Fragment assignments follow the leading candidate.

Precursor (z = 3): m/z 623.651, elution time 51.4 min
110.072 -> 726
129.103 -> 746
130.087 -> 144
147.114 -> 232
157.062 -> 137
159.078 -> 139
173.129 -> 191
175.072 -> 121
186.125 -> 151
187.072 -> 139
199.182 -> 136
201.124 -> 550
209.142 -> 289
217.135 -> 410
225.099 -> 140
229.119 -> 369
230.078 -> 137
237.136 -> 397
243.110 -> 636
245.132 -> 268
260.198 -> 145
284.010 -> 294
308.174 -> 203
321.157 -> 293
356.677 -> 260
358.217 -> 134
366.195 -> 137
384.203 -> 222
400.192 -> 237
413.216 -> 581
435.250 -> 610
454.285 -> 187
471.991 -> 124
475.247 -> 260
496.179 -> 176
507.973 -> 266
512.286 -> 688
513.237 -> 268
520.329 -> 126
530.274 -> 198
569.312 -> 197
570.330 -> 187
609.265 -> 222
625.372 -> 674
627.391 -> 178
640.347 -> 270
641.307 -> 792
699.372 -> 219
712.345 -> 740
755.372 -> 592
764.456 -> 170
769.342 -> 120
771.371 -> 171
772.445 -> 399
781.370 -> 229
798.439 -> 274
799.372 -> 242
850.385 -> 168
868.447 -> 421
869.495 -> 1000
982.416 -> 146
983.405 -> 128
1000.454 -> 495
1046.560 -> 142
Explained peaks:
y2	243.110
y4	413.216
y5	512.286
y6	625.372
y7	772.445
y8	869.495
y8++	435.250
b2	237.136
b3	384.203
b5	641.307
b5++	321.157
b6	712.345
b6++	356.677
b7	799.372
b7++	400.192
b9	1000.454
y2-H2O	225.099
b3-H2O	366.195
b7-H2O	781.370
a2	209.142
int. SS-H2O	157.062
int. AS	159.078
int. SS	175.072
int. PF-CO	217.135
int. PF	245.132
int. GLH	308.174
int. PFL	358.217
int. PFLVGL	627.391
Imm-H	110.072
Likeliest peptide: HVFEQASSNPFLVGLHS
Assignment confidence: very high, 99%
PTMs: none | Formula: C85H125N23O25 | Explained intensity: 58% | Species: Homo sapiens

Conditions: Sample organism: Homo sapiens. Tandem mass spectra were obtained by HCD.